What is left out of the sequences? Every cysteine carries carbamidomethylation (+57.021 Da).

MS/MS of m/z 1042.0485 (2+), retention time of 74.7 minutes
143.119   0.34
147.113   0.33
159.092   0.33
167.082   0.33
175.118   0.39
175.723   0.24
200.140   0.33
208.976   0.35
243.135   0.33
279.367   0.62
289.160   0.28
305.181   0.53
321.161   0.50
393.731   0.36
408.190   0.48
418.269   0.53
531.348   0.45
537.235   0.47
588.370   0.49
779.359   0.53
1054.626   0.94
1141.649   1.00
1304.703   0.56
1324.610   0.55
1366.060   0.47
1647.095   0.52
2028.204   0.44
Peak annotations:
mz,ion
147.11,y1
305.18,y3
418.27,y4
531.35,y5
588.37,y6
1054.63,y10
1141.65,y11
1304.70,y12
Putative peptide: YGINLM[Oxidation]AYSPLQQGLLTGK [0.90]
Modified residues: oxidation on M6; Elemental formula: C94H151N23O28S; Error: +0.2 ppm; Matched intensity: 38%; Bonds covered: 8 of 18; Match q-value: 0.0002; Source protein: NADP-dependent oxidoreductase domain-containing protein (RRG08_018086, A0AAE0ZEC3); Position in protein: 242-260; Residues the ladder does not order: Y1-A7, P10-Q13, T17-G18

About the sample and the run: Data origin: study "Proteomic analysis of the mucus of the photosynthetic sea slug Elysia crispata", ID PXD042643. The sample under study is from Elysia crispata. Sample details: material: mucus; time: adult. Peptides were produced with trypsin as the protease. Note that the data were acquired on Q Exactive with HCD fragmentation.